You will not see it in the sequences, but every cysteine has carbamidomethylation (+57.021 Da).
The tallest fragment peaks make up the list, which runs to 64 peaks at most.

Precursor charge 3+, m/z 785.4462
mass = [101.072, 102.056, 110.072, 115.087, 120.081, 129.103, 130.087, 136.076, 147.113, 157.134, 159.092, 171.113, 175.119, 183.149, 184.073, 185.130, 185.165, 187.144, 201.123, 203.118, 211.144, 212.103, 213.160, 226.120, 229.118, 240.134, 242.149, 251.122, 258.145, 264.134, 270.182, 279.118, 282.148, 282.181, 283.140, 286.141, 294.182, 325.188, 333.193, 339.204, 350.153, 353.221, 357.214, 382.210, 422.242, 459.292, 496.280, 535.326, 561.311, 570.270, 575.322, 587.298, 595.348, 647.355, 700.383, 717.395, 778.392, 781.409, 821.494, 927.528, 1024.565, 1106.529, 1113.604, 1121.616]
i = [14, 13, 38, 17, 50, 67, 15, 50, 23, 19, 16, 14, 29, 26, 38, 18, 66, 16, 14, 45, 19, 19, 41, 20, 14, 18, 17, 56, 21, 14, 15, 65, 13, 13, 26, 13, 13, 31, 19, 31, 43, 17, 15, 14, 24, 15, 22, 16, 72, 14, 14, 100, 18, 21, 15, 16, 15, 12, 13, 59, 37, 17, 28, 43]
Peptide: TKPGQVPLPTTLPPNLIPPSMR (prob. 0.90)
Modifications: none
Formula: C107H180N28O29S
Monoisotopic mass: 2353.3192 Da
Precursor error: -1.0 ppm
Share of listed intensity explained: 20%
Bond coverage: 6 of 21
Protein: EF hand domain-containing protein (NCU09469, Q7SC12)
Protein positions: 375-396
Order taken from the database: T1-L8, P9-L12, P14-L16, P18-M21
Peak annotations: y1 at 175.119, y5 at 587.298, y6 at 700.383, y9 at 1024.565, y10 at 1121.616, y10++ at 561.311, b8 at 821.494, y5-NH3 at 570.270, immonium Q at 101.072

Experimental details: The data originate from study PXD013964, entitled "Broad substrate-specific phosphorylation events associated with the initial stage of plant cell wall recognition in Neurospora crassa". The sample originates from Neurospora crassa. Conditions of this sample: strain: FGSC 2489; genotype: wild type; medium: Vogel's salts, pre-grown on 2% sucrose; treatment: D-galacturonic acid + L-rhamnose; dose: 1 mM each; time: 2 minute. Cleavage enzyme: trypsin. Note that the instrument was Q Exactive.